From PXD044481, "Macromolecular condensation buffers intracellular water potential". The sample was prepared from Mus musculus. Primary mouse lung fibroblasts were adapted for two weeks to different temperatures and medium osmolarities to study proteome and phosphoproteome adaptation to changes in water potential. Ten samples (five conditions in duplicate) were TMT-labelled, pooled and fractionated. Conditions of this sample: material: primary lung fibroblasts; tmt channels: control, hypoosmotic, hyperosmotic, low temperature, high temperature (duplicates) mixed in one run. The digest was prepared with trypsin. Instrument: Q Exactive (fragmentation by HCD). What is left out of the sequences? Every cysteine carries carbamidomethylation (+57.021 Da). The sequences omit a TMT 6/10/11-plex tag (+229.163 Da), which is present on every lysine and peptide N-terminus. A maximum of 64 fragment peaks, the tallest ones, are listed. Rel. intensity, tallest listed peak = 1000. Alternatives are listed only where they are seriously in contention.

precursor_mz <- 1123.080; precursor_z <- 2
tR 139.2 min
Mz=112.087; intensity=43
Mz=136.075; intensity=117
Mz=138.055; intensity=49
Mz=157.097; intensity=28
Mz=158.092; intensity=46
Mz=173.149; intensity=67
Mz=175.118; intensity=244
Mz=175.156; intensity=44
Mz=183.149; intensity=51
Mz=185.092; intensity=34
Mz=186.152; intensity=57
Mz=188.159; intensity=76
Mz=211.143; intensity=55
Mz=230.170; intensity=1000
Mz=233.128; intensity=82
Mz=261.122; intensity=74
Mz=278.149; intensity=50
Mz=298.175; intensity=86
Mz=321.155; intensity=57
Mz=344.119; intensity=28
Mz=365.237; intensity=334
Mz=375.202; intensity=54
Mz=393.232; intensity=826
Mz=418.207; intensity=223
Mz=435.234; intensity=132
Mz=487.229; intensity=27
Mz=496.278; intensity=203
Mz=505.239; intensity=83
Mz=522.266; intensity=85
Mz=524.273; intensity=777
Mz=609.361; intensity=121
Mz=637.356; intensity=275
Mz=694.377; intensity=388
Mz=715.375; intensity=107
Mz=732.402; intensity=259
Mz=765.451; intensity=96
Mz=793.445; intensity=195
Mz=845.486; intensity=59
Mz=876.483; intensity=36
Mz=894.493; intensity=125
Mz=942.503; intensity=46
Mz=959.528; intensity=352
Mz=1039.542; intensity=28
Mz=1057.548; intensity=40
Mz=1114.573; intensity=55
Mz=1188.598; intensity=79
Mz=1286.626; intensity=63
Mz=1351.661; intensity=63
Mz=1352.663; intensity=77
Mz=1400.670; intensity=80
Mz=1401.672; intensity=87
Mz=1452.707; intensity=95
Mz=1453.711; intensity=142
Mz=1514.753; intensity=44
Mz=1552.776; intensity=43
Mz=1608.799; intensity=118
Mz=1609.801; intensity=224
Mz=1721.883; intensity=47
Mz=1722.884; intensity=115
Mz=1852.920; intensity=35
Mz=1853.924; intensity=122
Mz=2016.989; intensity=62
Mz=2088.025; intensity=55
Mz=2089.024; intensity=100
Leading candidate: YMIGVTYGGDNIPLSPYR, almost certain
Formula: C100[13C]4H158N23[15N]O29S
Theoretical neutral mass: 2244.1452 Da
Explained intensity: 89%
Protein: Filamin-B (Flnb, Q80X90)
Residues: 1588-1605
Precursor neutral mass: 2244.145 Da
Stretches of unproven order: G9-D10, P13-L14, P16-Y17
Assigned peaks:
Mz=112.087; intensity=43; ann=immonium R-17
Mz=136.075; intensity=117; ann=immonium Y
Mz=138.055; intensity=49; ann=unknown
Mz=157.097; intensity=28; ann=internal GV
Mz=158.092; intensity=46; ann=y1-17
Mz=173.149; intensity=67; ann=unknown
Mz=175.118; intensity=244; ann=y1
Mz=175.156; intensity=44; ann=unknown
Mz=183.149; intensity=51; ann=internal IP-28
Mz=185.092; intensity=34; ann=internal SP
Mz=186.152; intensity=57; ann=unknown
Mz=188.159; intensity=76; ann=unknown
Mz=211.143; intensity=55; ann=internal IP
Mz=230.170; intensity=1000; ann=whole tag
Mz=233.128; intensity=82; ann=internal PY-28
Mz=261.122; intensity=74; ann=internal PY
Mz=278.149; intensity=50; ann=unknown
Mz=298.175; intensity=86; ann=internal PLS
Mz=321.155; intensity=57; ann=y2-17
Mz=344.119; intensity=28; ann=internal GGDN
Mz=365.237; intensity=334; ann=a1
Mz=375.202; intensity=54; ann=unknown
Mz=393.232; intensity=826; ann=b1
Mz=418.207; intensity=223; ann=y3-17
Mz=435.234; intensity=132; ann=y3
Mz=487.229; intensity=27; ann=unknown
Mz=496.278; intensity=203; ann=a2
Mz=505.239; intensity=83; ann=y4-17
Mz=522.266; intensity=85; ann=y4
Mz=524.273; intensity=777; ann=b2
Mz=609.361; intensity=121; ann=a3
Mz=637.356; intensity=275; ann=b3
Mz=694.377; intensity=388; ann=b4
Mz=715.375; intensity=107; ann=y6-17
Mz=732.402; intensity=259; ann=y6
Mz=765.451; intensity=96; ann=a5
Mz=793.445; intensity=195; ann=b5
Mz=845.486; intensity=59; ann=y7
Mz=876.483; intensity=36; ann=b6-18
Mz=894.493; intensity=125; ann=b6
Mz=942.503; intensity=46; ann=y8-17
Mz=959.528; intensity=352; ann=y8
Mz=1039.542; intensity=28; ann=b7-18
Mz=1057.548; intensity=40; ann=b7
Mz=1114.573; intensity=55; ann=b8
Mz=1188.598; intensity=79; ann=y11
Mz=1286.626; intensity=63; ann=b10
Mz=1351.661; intensity=63; ann=y12
Mz=1352.663; intensity=77; ann=y12+i
Mz=1400.670; intensity=80; ann=b11
Mz=1401.672; intensity=87; ann=b11+i
Mz=1452.707; intensity=95; ann=y13
Mz=1453.711; intensity=142; ann=y13+i
Mz=1514.753; intensity=44; ann=unknown
Mz=1552.776; intensity=43; ann=unknown
Mz=1608.799; intensity=118; ann=y15
Mz=1609.801; intensity=224; ann=y15+i
Mz=1721.883; intensity=47; ann=y16
Mz=1722.884; intensity=115; ann=unknown
Mz=1852.920; intensity=35; ann=y17
Mz=1853.924; intensity=122; ann=unknown
Mz=2016.989; intensity=62; ann=unknown
Mz=2088.025; intensity=55; ann=unknown
Mz=2089.024; intensity=100; ann=unknown